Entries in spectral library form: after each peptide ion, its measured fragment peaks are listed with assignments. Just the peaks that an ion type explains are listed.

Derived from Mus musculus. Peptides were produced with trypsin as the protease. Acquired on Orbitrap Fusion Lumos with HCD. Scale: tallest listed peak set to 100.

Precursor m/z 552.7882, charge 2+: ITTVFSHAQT
120.080		36 "Imm-F"
173.128		37 "internal TV-CO"
187.143		100 "a2"
197.128		32 "b2-H2O"
201.122		19 "internal TV"
209.102		24 "internal HA"
215.138		60 "b2"
298.175		48 "b3-H2O"
372.164		14 "internal FSH"
424.193		11 "internal SHAQ"
443.205		26 "internal FSHA"
456.220		29 "y4"
543.254		38 "y5"
690.321		79 "y6"
771.377		29 "y7-H2O"
789.389		35 "y7"
872.432		22 "y8-H2O"
890.437		74 "y8"
991.482		35 "y9"
Reliability: very high, 99%

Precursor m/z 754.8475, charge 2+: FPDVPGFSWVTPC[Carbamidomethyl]
120.080		5 "Imm-F"
159.091		3 "Imm-W"
179.048		20 "y1"
276.101		100 "y2"
302.149		3 "internal PGF"
377.150		8 "y3"
459.223		4 "b4"
575.263		5 "internal PGFSW"
613.297		3 "b6"
Reliability: very high, 99%

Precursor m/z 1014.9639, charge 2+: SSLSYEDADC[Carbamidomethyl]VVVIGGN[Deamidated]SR
175.118		11 "y1"
262.150		87 "y2"
270.144		20 "b3-H2O"
357.178		18 "b4-H2O"
375.190		11 "b4"
434.197		10 "y4"
491.222		100 "y5"
604.305		60 "y6"
703.374		54 "y7"
802.445		43 "y8"
901.525		13 "y9"
1061.550		19 "y10"
1176.564		24 "y11"
1247.596		13 "y12"
1491.677		16 "y14"
Reliability: very high, 99%